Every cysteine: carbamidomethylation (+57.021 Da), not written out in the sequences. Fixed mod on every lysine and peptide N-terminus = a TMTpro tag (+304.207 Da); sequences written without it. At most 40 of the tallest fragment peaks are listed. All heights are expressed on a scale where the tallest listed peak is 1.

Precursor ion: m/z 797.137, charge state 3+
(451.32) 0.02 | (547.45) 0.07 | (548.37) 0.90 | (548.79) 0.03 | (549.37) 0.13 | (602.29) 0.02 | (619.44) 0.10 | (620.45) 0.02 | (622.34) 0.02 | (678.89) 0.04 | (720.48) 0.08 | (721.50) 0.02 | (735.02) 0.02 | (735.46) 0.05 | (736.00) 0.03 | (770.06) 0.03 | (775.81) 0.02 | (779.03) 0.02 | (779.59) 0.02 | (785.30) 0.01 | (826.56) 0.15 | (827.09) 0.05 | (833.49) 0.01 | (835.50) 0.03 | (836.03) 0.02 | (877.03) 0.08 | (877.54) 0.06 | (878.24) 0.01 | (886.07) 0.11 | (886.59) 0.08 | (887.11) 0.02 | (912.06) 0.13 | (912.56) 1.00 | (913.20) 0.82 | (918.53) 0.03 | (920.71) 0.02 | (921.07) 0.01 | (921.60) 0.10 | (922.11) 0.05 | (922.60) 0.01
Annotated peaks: 548.37 y2 +PK, 619.44 y3 +A, 720.48 y4 +T, 918.53 b7, 622.34 b10 2+ +PDL, 735.46 b12 2+ +LI, 835.50 b14 2+ +SL, 921.60 b16 2+ +TA, 770.06 b13-H2O 2+, 826.56 b14-H2O 2+, 912.56 b16-H2O 2+, 721.50 y4 M+1
Ranked matches:
1. GNSGGIQPDLLISLTAPK | 90%
Modifications: only the fixed ones
Formula: C94[13C]14H183N23[15N]4O32
Bonds covered: 6 of 17
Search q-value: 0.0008
Stretches of unproven order: G1-Q7, P8-L10, S13-L14, P17-K18

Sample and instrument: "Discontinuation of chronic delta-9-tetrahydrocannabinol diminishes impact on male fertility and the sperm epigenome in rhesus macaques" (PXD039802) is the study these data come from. Sample source (organism): Macaca mulatta. Sample details: run type: fraction series; material: seminal fluid; mixed conditions: pre-THC, moderate THC, heavy THC and post-discontinuation samples plus pooled reference. Digestion: trypsin. Measured on Orbitrap Fusion. Fragment masses are of low resolution, good to about 0.5 m/z.